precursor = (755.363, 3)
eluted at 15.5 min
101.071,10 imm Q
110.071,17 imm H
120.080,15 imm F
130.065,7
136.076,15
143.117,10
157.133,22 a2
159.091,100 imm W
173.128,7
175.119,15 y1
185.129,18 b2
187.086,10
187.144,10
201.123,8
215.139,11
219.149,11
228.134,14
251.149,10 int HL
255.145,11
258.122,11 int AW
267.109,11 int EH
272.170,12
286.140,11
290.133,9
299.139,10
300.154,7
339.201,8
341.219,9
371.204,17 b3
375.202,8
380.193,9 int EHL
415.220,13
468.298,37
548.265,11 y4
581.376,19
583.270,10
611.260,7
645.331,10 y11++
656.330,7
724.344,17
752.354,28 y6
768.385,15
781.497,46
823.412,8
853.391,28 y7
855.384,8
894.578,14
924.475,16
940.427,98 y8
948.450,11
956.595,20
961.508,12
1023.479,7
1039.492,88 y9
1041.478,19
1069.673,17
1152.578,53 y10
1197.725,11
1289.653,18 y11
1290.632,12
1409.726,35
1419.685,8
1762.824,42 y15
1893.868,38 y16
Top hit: LAWMGTWEHLVSTGFNQMR
Est. probability: 0.99
Lower-ranked matches: none found
Mods: none | Calculated monoisotopic mass: 2263.0667 Da | Share of listed intensity explained: 55% | Bonds covered: 11 of 18 | Order not shown by the fragments: L1-A2, G5-E8, G14-F15, N16-M18

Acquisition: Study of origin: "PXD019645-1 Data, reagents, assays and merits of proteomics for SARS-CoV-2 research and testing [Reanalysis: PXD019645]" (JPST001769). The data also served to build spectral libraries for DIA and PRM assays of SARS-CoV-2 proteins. Proteins were subjected to digestion with trypsin. Note that the instrument was Orbitrap Fusion Lumos.